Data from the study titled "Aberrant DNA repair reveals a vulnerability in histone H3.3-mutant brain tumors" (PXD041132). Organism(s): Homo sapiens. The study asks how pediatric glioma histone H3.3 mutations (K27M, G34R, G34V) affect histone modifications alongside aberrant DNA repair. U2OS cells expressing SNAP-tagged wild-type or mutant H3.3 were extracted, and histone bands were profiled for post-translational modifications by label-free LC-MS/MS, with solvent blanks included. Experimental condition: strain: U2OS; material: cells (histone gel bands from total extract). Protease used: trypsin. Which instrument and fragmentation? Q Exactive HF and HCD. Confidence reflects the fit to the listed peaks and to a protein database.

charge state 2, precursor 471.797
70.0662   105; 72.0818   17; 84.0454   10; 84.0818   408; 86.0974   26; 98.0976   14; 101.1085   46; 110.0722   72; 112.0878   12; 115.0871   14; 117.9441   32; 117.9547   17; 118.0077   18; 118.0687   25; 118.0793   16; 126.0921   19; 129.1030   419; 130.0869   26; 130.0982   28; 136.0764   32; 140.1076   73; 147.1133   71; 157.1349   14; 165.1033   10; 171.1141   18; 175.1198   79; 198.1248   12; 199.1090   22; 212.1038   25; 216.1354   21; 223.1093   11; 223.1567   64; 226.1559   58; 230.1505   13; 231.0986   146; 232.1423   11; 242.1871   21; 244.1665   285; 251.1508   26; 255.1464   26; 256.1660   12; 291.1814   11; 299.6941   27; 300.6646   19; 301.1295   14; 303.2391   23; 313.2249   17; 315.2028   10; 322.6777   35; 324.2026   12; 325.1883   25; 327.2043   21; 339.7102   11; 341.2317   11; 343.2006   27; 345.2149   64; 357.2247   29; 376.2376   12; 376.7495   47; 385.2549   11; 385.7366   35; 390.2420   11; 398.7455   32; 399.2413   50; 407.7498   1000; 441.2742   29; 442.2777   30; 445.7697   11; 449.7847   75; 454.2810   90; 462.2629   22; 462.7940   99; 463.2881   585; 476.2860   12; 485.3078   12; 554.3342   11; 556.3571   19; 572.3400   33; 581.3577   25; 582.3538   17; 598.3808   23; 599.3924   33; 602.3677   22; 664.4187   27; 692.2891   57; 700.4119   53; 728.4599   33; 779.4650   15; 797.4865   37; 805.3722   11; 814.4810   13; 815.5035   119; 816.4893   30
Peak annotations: none made
Call: no reliable match
Measured neutral mass: 941.579 Da